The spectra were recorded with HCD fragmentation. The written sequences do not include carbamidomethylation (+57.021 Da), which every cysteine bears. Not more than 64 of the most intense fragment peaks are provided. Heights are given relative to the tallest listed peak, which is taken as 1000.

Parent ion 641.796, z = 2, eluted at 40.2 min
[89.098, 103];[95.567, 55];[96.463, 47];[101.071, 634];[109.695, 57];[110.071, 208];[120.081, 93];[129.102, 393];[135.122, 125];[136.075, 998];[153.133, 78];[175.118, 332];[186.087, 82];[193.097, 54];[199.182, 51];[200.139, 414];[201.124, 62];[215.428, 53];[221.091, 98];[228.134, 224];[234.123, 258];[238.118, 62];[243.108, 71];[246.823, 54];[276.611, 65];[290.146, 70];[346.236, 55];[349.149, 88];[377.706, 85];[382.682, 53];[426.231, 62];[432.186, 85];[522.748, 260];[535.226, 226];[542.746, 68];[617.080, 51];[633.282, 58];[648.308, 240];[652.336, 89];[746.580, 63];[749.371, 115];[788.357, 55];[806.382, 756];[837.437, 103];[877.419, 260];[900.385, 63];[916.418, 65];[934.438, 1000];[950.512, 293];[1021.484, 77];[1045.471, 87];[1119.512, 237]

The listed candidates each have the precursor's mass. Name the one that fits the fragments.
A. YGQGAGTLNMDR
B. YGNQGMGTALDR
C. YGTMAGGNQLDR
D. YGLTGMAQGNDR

A, i.e. YGQGAGTLNMDR.

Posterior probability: 99%
Annotated peaks:
101.071 → imm(Q)
136.075 → imm(Y)
175.118 → y1
186.087 → internal-GQ
193.097 → a2
200.139 → internal-LN-CO
221.091 → b2
228.134 → internal-LN
243.108 → internal-GQG
290.146 → y2
349.149 → b3
522.748 → y10-H2O^2
535.226 → y4
633.282 → precursor-NH3^2
648.308 → y5
749.371 → y6
788.357 → y7-H2O
806.382 → y7
877.419 → y8
916.418 → y9-H2O
934.438 → y9
1045.471 → y10-NH3
1119.512 → y11